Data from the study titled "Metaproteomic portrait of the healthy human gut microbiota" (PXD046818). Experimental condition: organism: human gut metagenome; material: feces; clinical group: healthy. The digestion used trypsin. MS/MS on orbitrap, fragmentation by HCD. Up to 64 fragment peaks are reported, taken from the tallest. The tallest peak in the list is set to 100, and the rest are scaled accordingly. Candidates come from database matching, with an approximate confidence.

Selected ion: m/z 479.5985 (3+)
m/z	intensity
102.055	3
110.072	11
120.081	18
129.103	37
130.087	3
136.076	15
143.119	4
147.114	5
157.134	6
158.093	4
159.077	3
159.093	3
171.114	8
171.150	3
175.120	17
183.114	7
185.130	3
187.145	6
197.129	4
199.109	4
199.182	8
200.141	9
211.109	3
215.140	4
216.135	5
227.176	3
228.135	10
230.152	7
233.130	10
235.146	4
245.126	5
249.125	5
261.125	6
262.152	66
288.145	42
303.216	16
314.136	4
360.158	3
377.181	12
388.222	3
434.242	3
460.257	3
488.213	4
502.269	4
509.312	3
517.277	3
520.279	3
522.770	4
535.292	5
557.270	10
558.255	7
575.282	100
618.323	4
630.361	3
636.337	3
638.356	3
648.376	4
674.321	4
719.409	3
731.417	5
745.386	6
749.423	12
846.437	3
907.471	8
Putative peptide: TKFTITGLPTDSR
Confidence in the match: 0.99
Alternatives: none
Modified residues: none; Calculated mass: 1435.7671 Da; Precursor mass error: +4.6 ppm; Matched intensity: 61%; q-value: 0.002; Stretches of unproven order: T1-K2, F3-I5, P9-T10
Peaks accounted for:
120.08,imm F
143.12,internal GL-CO
158.09,y1-NH3
159.08,internal TG
171.11,internal GL
175.12,y1
187.15,internal TI-CO
197.13,internal TI-H2O
199.11,internal PT
215.14,internal TI
230.15,b2
245.13,y2-NH3
249.13,internal FT
262.15,y2
288.15,y5^2
314.14,internal PTD
360.16,y3-NH3
377.18,y3
460.26,b4-H2O
557.27,y5-H2O
558.26,y5-NH3
575.28,y5
731.42,b7-H2O
745.39,y7
749.42,b7
846.44,y8